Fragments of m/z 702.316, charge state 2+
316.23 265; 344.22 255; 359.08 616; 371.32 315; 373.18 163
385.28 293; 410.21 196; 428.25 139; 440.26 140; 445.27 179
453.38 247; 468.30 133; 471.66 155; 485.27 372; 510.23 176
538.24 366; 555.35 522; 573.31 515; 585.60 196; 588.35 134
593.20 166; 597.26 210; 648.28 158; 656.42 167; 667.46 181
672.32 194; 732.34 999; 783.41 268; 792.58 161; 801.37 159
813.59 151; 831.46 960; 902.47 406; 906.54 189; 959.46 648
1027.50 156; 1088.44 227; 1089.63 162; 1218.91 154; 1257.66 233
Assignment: SLDEGAVEEDPDK (99%)
Modifications: none | Elemental formula: C57H90N14O27 | Theoretical neutral mass: 1402.6100 Da | Share of listed intensity explained: 59% | Bond coverage: 8 of 12 | Neutral mass: 1402.617 Da
Explained peaks: {"b3+": 316.23, "y3+": 359.08, "b4-NH3+": 428.25, "b4+": 445.27, "b6-H2O+": 555.35, "b6+": 573.31, "b7+": 672.32, "y6+": 732.34, "b8-H2O+": 783.41, "b8+": 801.37, "y7+": 831.46, "y8+": 902.47, "y9+": 959.46, "b10-H2O+": 1027.50, "y10+": 1088.44, "y10+ isotope": 1089.63, "b12+": 1257.66}

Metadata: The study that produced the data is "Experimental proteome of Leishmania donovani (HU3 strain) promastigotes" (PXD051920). Origin (species): Leishmania donovani. Sample conditions: strain: HU3; material: promastigote cells; time: mid-logarithmic growth phase; medium: RPMI with 10% fetal bovine serum and hemin. Protease used: trypsin. Instrument = LTQ Orbitrap Velos. Fragment masses are of low resolution, good to about 0.5 m/z.